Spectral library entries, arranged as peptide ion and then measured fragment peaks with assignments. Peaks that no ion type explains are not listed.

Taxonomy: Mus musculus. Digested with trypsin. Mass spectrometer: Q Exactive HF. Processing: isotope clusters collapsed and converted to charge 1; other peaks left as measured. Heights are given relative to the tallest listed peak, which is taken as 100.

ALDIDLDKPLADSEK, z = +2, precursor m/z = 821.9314
147.1121	4 (y1)
157.1334	8 (a2)
300.1555	29 (b3)
363.1877	4 (y3)
528.2646	4 (b5)
759.3863	8 (y7)
887.4825	13 (y8)
1230.6201	5 (y11)
1458.7317	18 (y13)
1642.8557	100 (precursor)
Reliability: secure, 99%